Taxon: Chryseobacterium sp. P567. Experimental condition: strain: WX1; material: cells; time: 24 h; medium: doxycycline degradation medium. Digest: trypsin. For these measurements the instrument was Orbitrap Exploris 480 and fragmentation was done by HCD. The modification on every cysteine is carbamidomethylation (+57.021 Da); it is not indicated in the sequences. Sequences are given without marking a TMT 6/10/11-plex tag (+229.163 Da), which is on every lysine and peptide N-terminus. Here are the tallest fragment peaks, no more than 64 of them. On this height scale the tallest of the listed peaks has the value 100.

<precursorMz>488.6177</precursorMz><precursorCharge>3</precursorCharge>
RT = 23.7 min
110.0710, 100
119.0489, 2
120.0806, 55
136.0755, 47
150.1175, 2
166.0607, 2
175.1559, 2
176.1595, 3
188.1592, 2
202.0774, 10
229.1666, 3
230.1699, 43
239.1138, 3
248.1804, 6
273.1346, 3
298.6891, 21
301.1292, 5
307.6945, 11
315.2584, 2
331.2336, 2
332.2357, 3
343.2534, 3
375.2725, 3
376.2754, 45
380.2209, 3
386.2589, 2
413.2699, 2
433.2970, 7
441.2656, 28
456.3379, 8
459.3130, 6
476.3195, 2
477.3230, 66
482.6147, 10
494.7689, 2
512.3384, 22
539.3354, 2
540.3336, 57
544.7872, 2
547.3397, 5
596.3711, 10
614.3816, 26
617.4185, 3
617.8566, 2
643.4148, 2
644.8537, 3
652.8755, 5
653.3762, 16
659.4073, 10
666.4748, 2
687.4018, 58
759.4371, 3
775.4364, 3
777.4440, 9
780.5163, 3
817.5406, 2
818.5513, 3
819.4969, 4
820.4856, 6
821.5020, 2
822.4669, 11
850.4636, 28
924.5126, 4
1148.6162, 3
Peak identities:
m/z 110.0710: Imm-H
m/z 477.3230: y2
m/z 687.4018: b4
m/z 540.3336: b3
m/z 120.0806: Imm-F
m/z 136.0755: Imm-Y
m/z 376.2754: y1
m/z 230.1699: tag ion
m/z 441.2656: b2
m/z 850.4636: b5
m/z 614.3816: y3
m/z 512.3384: a3
m/z 298.6891: y3-H2O^2
m/z 822.4669: a5
m/z 307.6945: y3^2
m/z 482.6147: p-H2O^3
m/z 659.4073: a4
m/z 596.3711: y3-H2O
m/z 777.4440: y4
m/z 459.3130: y2-H2O
m/z 301.1292: int YH
m/z 924.5126: y5
m/z 380.2209: y4-H2O^2
m/z 239.1138: int HT
m/z 273.1346: int YH-CO
m/z 759.4371: y4-H2O
m/z 413.2699: a2
m/z 544.7872: b7^2
Proposed peptide: PNVFYHTK 0.99
Modified residues: only the fixed ones
Formula: C64[13C]8H108N14[15N]2O16
Calculated mass: 1462.8338 Da
Matched intensity: 84%
Backbone bonds with an ion: 6 of 7
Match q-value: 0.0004